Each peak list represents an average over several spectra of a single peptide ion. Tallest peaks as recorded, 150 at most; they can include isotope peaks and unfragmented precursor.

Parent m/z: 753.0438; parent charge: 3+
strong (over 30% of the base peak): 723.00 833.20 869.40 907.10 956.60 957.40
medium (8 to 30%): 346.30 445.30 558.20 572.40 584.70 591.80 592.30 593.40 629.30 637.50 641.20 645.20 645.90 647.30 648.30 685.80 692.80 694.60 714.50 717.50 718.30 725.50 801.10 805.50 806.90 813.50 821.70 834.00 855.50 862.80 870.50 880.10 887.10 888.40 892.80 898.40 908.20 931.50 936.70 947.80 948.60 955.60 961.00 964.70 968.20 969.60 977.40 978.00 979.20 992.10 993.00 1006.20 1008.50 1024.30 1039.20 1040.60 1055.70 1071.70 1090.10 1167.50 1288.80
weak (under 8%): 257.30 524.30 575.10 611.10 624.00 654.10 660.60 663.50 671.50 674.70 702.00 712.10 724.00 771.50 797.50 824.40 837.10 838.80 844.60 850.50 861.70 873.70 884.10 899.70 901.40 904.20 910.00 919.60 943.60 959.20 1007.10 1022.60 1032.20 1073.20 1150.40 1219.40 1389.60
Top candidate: M(ox)VSEAIASGDIQAVNYFVAQK
Certainty: 0.99
Other possibilities: nothing close
Modifications: oxidation on M1; Calculated monoisotopic mass: 2256.1096 Da; Explained intensity: 39%; From protein: Protein QmcA (qmcA, P0AA53); Protein positions: 238-258; Protein's organism: Escherichia coli; Order not fixed by the main ion series: S3-A5, S8-D10, Q12-A13, N15-Y16, Q20-K21
Annotated peaks: 346.30 y3 +AQK; 445.30 y4 +V; 592.30 y5 +F; 869.40 y7 +NY; 1167.50 y10 +QAV; 584.70 y10++; 641.20 y11++ +I; 862.80 y16++; 1006.20 y19++ +SEA; 1055.70 y20++ +V; 647.30 b6; 718.30 b7 +A; 977.40 b10 +SGD; 645.20 b13++ +IQA; 833.20 b16++ +VNY; 907.10 b17++ +F; 956.60 b18++ +V; 992.10 b19++ +A; 629.30 b6-H2O; 685.80 b14-H2O++; 824.40 b16-H2O++; 648.30 b6 isotope; 870.50 y7 isotope

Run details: Organism: Escherichia coli. The peptide ions were fragmented by CID. Fragment tolerance: 0.5 m/z.